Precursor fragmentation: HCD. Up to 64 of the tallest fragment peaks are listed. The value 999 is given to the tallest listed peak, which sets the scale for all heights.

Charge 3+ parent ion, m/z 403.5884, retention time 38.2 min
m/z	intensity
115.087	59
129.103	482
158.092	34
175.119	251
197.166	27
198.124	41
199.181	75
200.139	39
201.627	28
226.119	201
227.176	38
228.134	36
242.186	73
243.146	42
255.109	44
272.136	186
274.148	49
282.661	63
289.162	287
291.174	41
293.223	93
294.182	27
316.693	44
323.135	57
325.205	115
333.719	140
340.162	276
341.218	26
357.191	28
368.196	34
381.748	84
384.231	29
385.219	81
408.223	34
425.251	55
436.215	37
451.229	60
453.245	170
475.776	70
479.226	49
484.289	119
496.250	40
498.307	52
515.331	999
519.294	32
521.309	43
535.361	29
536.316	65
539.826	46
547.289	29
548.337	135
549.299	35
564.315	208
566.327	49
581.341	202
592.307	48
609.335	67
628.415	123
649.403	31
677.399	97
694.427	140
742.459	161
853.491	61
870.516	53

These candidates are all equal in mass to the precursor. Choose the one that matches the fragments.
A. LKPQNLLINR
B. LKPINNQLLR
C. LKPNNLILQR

Choose A, LKPQNLLINR. The b and y ion matches total 13 for A, 5 for B and 5 for C.

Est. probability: 99%
Annotation:
| m/z | ion |
|---|---|
| 158.092 | y1-NH3 |
| 175.119 | y1 |
| 198.124 | int(PQ-CO) |
| 199.181 | int(LL-CO) |
| 200.139 | int(NL-CO) |
| 201.627 | y3^2 |
| 226.119 | int(PQ) |
| 227.176 | int(LL) |
| 228.134 | int(NL) |
| 242.186 | b2 |
| 272.136 | y2-NH3 |
| 282.661 | b5-NH3^2 |
| 289.162 | y2 |
| 291.174 | b5^2 |
| 340.162 | int(PQN) |
| 341.218 | int(NLL) |
| 385.219 | y3-NH3 |
| 453.245 | int(PQNL) |
| 475.776 | y8-NH3^2 |
| 484.289 | y8^2 |
| 498.307 | y4-NH3 |
| 515.331 | y4 |
| 539.826 | y9-NH3^2 |
| 548.337 | y9^2 |
| 564.315 | b5-NH3 |
| 566.327 | int(PQNLL) |
| 581.341 | b5 |
| 628.415 | y5 |
| 677.399 | b6-NH3 |
| 694.427 | b6 |
| 742.459 | y6 |
| 853.491 | y7-NH3 |
| 870.516 | y7 |